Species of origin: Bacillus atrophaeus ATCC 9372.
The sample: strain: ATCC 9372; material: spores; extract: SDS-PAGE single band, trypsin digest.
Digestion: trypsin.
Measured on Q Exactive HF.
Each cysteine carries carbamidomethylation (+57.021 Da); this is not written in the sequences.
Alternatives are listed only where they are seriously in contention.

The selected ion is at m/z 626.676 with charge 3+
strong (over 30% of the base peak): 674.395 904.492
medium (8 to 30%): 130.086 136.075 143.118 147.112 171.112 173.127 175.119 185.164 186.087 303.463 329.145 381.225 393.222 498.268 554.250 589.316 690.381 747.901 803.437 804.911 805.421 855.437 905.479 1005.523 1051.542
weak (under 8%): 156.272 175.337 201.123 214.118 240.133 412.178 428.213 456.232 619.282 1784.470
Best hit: LGVNDVTKPVHELSGGQK, strong, 90%
Modifications: none
Molecular formula: C81H136N24O27
Monoisotopic mass: 1877.0007 Da
Explained intensity: 28%
Cleavages seen: 8 of 17
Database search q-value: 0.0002
Measured neutral mass: 1877.006 Da
Fragment ions: 147.112 (y1), 589.316 (y6), 855.437 (y8), 428.213 (y8^2+), 1051.542 (y10), 690.381 (y13^2+), 747.901 (y14^2+), 804.911 (y15^2+), 171.112 (b2), 130.086 (y1-NH3), 143.118 (a2), 329.145 (int(VND))